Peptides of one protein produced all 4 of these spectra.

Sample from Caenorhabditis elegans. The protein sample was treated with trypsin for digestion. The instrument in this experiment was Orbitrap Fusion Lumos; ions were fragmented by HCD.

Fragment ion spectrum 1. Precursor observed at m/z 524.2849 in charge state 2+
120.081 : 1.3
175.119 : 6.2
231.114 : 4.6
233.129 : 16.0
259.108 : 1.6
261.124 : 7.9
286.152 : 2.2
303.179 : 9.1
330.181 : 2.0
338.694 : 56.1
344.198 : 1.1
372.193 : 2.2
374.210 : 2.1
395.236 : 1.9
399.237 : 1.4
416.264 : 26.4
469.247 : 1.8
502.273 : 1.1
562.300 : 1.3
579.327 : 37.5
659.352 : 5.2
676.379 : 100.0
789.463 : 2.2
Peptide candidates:
  [Gln->pyro-Glu]-QFLPYLQR - 99%
Fragment annotation: 120.08 = immonium F; 175.12 = y1+; 231.11 = a2+; 233.13 = int(PY-CO); 259.11 = b2+; 261.12 = int(PY); 286.15 = y2-NH3+; 303.18 = y2+; 330.18 = y5-NH3++; 338.69 = y5++; 344.20 = a3+; 372.19 = b3+; 374.21 = int(LPY); 395.24 = y6++; 399.24 = y3-NH3+; 416.26 = y3+; 469.25 = b4+; 562.30 = y4-NH3+; 579.33 = y4+; 659.35 = y5-NH3+; 676.38 = y5+; 789.46 = y6+

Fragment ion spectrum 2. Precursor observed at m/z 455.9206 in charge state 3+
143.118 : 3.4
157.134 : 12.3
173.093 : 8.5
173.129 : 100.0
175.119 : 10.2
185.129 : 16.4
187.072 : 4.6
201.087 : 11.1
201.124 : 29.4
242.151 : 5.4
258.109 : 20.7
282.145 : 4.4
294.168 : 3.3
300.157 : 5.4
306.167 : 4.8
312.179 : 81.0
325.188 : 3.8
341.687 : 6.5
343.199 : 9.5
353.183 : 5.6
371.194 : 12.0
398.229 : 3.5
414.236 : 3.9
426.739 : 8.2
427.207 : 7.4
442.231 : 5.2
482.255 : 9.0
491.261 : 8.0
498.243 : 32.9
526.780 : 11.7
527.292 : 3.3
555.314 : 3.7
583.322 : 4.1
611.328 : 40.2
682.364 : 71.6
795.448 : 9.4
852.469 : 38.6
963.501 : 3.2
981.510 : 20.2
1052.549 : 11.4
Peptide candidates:
  SLIAEGLALADHR - 99%
Fragment annotation: 157.13 = int(IA-CO); 173.09 = int(AE-CO); 173.13 = a2+; 175.12 = y1+; 185.13 = int(IA); 187.07 = int(EG); 201.09 = int(AE); 201.12 = b2+; 242.15 = int(GLA); 258.11 = int(AEG); 282.15 = int(EGL-H2O); 294.17 = y2-H2O+; 300.16 = int(EGL); 306.17 = y5++; 312.18 = y2+; 341.69 = y6++; 371.19 = int(IAEG); 398.23 = y7++; 426.74 = y8++; 427.21 = y3+; 482.26 = y9-H2O++; 491.26 = y9++; 498.24 = y4+; 526.78 = y10++; 583.32 = y11++; 611.33 = y5+; 682.36 = y6+; 795.45 = y7+; 852.47 = y8+; 963.50 = y9-H2O+; 981.51 = y9+; 1052.55 = y10+

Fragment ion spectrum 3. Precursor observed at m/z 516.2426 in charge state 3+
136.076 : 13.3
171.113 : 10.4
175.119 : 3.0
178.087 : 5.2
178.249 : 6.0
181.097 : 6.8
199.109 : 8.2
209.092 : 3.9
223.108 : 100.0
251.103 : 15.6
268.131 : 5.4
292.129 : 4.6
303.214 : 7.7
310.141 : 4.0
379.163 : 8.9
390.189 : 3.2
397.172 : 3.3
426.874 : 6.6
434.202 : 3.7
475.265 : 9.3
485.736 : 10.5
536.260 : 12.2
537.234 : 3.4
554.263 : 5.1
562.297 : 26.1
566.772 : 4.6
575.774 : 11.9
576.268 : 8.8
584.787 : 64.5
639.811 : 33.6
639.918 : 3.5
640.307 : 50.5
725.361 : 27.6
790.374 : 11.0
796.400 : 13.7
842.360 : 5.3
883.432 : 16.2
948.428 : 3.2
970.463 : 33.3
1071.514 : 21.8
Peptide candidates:
  SYQPTSSAYSGDRK - 99%
Fragment annotation: 136.08 = immonium Y; 171.11 = int(PT-CO); 181.10 = int(PT-H2O); 199.11 = int(PT); 223.11 = a2+; 251.10 = b2+; 292.13 = int(YQ); 303.21 = y2+; 379.16 = b3+; 390.19 = y7-NH3++; 475.27 = y4+; 485.74 = y9++; 536.26 = y10++; 562.30 = y5+; 576.27 = y11-NH3++; 584.79 = y11++; 639.81 = y12-H2O++; 640.31 = y12-NH3++; 725.36 = y6+; 796.40 = y7+; 883.43 = y8+; 970.46 = y9+; 1071.51 = y10+

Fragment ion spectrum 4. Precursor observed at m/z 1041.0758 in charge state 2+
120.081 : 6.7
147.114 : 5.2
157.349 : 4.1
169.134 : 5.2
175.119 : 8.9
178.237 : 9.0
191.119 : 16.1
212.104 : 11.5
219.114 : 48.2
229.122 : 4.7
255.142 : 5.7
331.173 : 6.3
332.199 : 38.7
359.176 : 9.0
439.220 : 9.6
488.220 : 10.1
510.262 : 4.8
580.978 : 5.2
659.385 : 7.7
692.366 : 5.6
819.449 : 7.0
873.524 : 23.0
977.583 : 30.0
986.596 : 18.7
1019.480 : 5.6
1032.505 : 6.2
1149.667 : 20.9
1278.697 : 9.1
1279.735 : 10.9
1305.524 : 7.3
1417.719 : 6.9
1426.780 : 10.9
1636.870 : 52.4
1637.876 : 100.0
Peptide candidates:
  AFLLPNFEYITLQLSGVR - 99%
Fragment annotation: 120.08 = immonium F; 175.12 = y1+; 191.12 = a2+; 212.10 = int(PN); 219.11 = b2+; 332.20 = b3+; 659.39 = y6+; 873.52 = y8+; 986.60 = y9+; 1149.67 = y10+; 1278.70 = y11+; 1636.87 = y14+; 1637.88 = y14+ iso1

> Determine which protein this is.
Staphylococcal nuclease domain-containing protein 1 (tsn-1, Q19328).

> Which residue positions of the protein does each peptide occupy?
AFLLPNFEYITLQLSGVR (210-227), SYQPTSSAYSGDRK (328-341), QFLPYLQR (515-522), SLIAEGLALADHR (865-877).

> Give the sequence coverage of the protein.
53 of its 914 residues (6%).